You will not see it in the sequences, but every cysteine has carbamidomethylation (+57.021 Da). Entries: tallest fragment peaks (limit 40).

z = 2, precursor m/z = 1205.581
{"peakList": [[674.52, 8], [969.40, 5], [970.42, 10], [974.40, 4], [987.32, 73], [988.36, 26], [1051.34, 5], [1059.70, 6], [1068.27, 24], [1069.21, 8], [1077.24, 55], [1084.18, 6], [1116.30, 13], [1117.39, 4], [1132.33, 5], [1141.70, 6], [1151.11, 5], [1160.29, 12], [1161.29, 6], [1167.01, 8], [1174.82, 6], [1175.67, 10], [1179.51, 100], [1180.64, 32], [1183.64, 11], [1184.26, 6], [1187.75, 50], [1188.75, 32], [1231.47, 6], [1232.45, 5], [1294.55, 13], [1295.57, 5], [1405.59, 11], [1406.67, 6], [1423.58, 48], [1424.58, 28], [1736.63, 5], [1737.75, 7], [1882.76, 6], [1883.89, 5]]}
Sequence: AGENRWGTDEDKFTEILCLR, probability 0.90
Bond coverage: 8 of 19; Stretches of unproven order: A1-G2, N4-R5, W6-D9, F13-E15, I16-R20
Fragment assignments:
1051.34,y8
1179.51,y9
1294.55,y10
1423.58,y11
1882.76,y15
1077.24,y17++
1141.70,y18++
987.32,b9
1116.30,b10
1231.47,b11
1736.63,b15
1405.59,y11-H2O
1132.33,y18-H2O++
969.40,b9-H2O
970.42,b9-NH3
988.36,b9 iso1
1117.39,b10 iso1
1180.64,y9 iso1
1232.45,b11 iso1
1295.57,y10 iso1
1424.58,y11 iso1
1737.75,b15 iso1
1883.89,y15 iso1

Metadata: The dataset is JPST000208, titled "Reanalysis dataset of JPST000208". This one is from Homo sapiens. Sample details: material: cultured cells; health: colorectal cancer; mixed cell lines: SW480 (non-metastatic) and SW620 (metastatic). Proteins were cut into peptides with trypsin. The instrument in this experiment was LTQ Orbitrap Velos. Fragment masses are of low resolution, good to about 0.5 m/z.